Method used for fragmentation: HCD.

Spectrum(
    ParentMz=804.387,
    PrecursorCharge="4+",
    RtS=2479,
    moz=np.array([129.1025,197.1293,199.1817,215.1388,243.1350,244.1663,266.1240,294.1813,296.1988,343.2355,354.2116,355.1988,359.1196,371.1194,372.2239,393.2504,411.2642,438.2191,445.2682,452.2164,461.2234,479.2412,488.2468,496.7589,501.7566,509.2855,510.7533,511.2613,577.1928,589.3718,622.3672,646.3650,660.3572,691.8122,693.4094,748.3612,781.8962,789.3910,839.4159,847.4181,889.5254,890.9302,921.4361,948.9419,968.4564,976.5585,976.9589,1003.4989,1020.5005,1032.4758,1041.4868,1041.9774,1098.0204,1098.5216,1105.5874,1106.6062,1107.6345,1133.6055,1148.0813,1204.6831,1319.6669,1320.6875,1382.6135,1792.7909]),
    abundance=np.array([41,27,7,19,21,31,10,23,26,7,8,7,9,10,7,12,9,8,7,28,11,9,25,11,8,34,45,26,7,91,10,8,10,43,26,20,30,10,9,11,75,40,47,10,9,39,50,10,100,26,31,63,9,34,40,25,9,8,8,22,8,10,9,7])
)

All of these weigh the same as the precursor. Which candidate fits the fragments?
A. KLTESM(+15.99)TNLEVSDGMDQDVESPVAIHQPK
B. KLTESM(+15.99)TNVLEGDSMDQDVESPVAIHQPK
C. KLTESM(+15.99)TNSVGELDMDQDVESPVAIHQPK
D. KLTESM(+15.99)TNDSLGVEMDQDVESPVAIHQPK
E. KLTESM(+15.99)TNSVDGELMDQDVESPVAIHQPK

Result: B, KLTESM(+15.99)TNVLEGDSMDQDVESPVAIHQPK. Count the b and y ions that match: 17 for A, 24 for B, 16 for C, 16 for D and 16 for E.

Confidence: 99%
Peaks accounted for:
y1-H2O 129.1025
internal PV 197.1293
internal LT 215.1388
internal LE 243.1350
y2 244.1663
internal HQ 266.1240
b3 343.2355
y3-NH3 355.1988
internal DQD 359.1196
y3 372.2239
y8++ 445.2682
b8-H2O++ 452.2164
b8++ 461.2234
b9-H2O++ 501.7566
y4 509.2855
b9++ 510.7533
y5 622.3672
internal PVAIHQ 646.3650
y12++ 660.3572
y6 693.4094
y14++ 781.8962
b7-H2O 789.3910
y15++ 847.4181
y8 889.5254
y16++ 890.9302
b8 921.4361
y18-NH3++ 968.4564
y9 976.5585
y18++ 976.9589
b9 1020.5005
y19-H2O++ 1032.4758
y19++ 1041.4868
y20++ 1098.0204
y10 1105.5874
b10 1133.6055
y11 1204.6831
b12 1319.6669